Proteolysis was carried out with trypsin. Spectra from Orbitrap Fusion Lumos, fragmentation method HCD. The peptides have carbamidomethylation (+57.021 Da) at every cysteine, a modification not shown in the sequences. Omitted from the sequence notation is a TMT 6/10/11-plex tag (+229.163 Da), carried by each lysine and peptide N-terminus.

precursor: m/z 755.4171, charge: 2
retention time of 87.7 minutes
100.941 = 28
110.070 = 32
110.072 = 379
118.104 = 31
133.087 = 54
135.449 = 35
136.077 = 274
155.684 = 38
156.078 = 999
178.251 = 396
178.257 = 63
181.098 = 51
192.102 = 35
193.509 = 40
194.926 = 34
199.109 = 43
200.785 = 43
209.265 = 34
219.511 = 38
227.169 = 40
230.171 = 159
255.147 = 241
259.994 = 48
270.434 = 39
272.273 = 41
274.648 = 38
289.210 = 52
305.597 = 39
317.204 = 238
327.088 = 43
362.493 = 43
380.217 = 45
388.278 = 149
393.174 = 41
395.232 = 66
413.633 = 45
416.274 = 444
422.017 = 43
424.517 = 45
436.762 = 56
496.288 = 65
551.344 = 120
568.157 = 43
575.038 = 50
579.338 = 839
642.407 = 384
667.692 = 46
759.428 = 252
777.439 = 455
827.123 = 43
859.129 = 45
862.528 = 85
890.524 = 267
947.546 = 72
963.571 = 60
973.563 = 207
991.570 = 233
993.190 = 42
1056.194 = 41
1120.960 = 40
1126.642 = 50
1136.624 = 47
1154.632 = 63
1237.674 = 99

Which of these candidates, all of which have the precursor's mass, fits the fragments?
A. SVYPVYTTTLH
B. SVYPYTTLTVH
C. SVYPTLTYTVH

The answer is SVYPTLTYTVH, option C. b and y ions matched to peaks: 4 for A, 6 for B and 9 for C.

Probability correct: 99%
Identified fragments:
  110.072 imm. H
  136.077 imm. Y
  156.078 y1
  181.098 internal PT-H2O
  199.109 internal PT
  230.171 whole tag
  255.147 y2
  289.210 a1
  317.204 b1
  388.278 a2
  416.274 b2
  551.344 a3
  579.338 b3
  759.428 b5-H2O
  777.439 b5
  862.528 a6
  890.524 b6
  963.571 a7
  973.563 b7-H2O
  991.570 b7
  1126.642 a8
  1136.624 b8-H2O
  1154.632 b8
  1237.674 b9-H2O